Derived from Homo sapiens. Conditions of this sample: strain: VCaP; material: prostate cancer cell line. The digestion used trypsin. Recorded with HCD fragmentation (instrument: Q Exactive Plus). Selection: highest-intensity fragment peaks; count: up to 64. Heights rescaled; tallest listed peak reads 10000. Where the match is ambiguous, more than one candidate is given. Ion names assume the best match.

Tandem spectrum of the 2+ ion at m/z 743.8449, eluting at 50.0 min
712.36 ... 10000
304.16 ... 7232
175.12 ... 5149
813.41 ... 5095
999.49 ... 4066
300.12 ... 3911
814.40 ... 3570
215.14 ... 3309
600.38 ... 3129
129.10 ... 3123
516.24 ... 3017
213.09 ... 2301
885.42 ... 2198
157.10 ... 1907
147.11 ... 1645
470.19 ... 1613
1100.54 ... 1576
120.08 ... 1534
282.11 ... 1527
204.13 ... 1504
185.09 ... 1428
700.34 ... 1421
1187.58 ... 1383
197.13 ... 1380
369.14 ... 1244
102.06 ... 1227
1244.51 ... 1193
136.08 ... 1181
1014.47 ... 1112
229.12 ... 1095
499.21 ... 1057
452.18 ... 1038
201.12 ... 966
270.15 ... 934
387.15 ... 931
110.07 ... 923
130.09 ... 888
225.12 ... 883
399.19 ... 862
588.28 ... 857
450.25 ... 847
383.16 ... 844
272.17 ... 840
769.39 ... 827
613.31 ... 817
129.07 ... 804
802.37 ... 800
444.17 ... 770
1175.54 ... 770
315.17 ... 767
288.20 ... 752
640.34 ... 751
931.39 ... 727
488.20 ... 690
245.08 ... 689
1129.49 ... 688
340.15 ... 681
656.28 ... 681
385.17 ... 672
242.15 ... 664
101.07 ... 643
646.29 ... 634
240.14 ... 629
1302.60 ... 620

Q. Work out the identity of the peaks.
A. [(175.12, "y1"), (304.16, "y2"), (516.24, "y4"), (712.36, "y6"), (813.41, "y7"), (999.49, "y8"), (1100.54, "y9"), (1187.58, "y10"), (1302.60, "y11"), (185.09, "b2"), (300.12, "b3"), (387.15, "b4"), (488.20, "b5"), (499.21, "y4-NH3"), (282.11, "b3-H2O"), (369.14, "b4-H2O"), (470.19, "b5-H2O"), (656.28, "b6-H2O"), (157.10, "a2"), (197.13, "internal PV"), (213.09, "internal PD"), (245.08, "internal DE"), (102.06, "immonium E")]

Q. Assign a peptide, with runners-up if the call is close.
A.
#1 SPDSTWTPVPDER | secure, 99%
Another precursor seems to contribute: EIDDEANSYFQR, 2+, precursor 743.82. Ions: y3 450.25, y5 700.34, y7 885.42, y8 1014.47, y9 1129.49, y10 1244.51